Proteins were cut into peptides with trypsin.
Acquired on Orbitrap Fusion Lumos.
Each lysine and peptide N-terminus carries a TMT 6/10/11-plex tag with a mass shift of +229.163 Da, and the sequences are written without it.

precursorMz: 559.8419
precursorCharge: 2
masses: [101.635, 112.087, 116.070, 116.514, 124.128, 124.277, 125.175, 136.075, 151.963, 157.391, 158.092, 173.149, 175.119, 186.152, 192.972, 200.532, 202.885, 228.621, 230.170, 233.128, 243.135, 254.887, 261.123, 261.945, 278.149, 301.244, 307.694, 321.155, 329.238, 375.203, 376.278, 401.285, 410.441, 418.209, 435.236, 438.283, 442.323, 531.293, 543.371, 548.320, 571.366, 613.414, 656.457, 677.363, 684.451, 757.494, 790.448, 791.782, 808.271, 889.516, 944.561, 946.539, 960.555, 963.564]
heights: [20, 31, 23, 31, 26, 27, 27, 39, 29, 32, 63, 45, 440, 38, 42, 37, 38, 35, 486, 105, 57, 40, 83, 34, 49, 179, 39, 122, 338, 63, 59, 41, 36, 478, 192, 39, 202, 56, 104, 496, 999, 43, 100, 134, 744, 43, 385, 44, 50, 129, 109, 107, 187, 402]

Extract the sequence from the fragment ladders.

Taking the precursor at m/z 559.8419 with its charge of 2+, we get a neutral mass of 1117.669 Da.

Reading the y ions from the C-terminus, with water plus a proton (19.018) as the start:
y1 175.119: +156.101 = R
y3 435.236: +260.117 = maybe L/I + M(+15.99), or P + Y; order not shown
y4 548.320: +113.084 = L/I
y5 677.363: +129.043 = E
y6 790.448: +113.085 = L/I
Going from the last y ion to the whole peptide (MH+): 328.23 = V with the terminal +229.16

b series, read from the N-terminus, starting from a proton (1.007):
b1 329.238: +328.231 = V with the terminal +229.16
b2 442.323: +113.085 = L/I
b3 571.366: +129.043 = E
b4 684.451: +113.085 = L/I
b6 944.561: +260.110 = maybe L/I + M(+15.99), or P + Y; order not shown
The gap from the last b ion to the whole peptide (MH+, less water) is 156.10, which corresponds to R

These steps get as far as VLEL<260.110>R, leaving the gaps open. Leu and Ile weigh the same, so both are written L.

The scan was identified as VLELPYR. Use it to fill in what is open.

PY accounts for the 260.110 gap (calc. 260.116).
Total: 1117.670 Da calculated, 1117.669 Da from the precursor.

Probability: 99%
Fragment annotation: 112.087 (imm. R-NH3), 136.075 (imm. Y), 158.092 (y_1-NH3), 175.119 (y_1), 230.170 (cleaved tag), 233.128 (int(PY-CO)), 243.135 (int(LE)), 261.123 (int(PY)), 301.244 (a_1), 321.155 (y_2-NH3), 329.238 (b_1), 418.209 (y_3-NH3), 435.236 (y_3), 442.323 (b_2), 531.293 (y_4-NH3), 543.371 (a_3), 548.320 (y_4), 571.366 (b_3), 656.457 (a_4), 677.363 (y_5), 684.451 (b_4), 790.448 (y_6), 944.561 (b_6)